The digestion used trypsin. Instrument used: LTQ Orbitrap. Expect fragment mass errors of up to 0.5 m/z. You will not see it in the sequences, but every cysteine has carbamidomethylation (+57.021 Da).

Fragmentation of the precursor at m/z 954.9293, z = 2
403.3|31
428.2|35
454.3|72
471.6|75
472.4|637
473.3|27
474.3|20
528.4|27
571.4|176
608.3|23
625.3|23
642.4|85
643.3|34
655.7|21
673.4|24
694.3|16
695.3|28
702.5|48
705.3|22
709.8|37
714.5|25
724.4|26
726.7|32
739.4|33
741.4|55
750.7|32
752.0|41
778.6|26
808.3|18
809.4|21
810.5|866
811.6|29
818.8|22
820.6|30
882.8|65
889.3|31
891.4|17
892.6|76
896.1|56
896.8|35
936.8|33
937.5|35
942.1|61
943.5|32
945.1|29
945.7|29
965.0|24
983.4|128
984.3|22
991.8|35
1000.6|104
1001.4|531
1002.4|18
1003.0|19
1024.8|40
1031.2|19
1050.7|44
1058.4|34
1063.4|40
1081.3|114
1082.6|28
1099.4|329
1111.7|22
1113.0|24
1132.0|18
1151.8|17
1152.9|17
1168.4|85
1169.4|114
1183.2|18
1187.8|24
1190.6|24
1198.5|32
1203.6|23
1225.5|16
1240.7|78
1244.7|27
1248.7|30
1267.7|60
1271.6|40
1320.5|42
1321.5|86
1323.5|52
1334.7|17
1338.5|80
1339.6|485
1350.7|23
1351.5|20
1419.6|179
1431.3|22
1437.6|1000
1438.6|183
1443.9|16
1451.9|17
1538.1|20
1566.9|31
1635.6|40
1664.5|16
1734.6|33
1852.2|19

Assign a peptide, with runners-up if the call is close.
GLQS(ph)CDGSDVPAAVPTVR, 99%

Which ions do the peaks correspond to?
b14 1437.6
y8 810.5
y4 472.4
b10-H3PO4 1001.4
b14-H3PO4 1339.6
b10 1099.4
b14 isotope 1438.6
b14-H2O 1419.6
y5 571.4
b9-NH3 983.4
b10-H2O 1081.3
b12-H3PO4 1169.4
b13-NH3 1321.5
a11 1168.4
y6 642.4
b13 1338.5
b13-H3PO4 1240.7
y9-NH3 892.6
y4-H2O 454.3
b6 741.4
b13-H2O 1320.5
b16 1635.6
b6-H3PO4 643.3
y8 isotope 811.6
y4 isotope 473.3
b6-NH3 724.4
b5-H2O 608.3
b9-NH3 isotope 984.3
y11 1111.7
b10-H3PO4 isotope 1002.4

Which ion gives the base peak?
The m/z 1437.6 peak is b14, meaning the first 14 residues (GLQSCDGSDVPAAV), charge 1+.

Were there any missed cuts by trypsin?
The peptide contains none.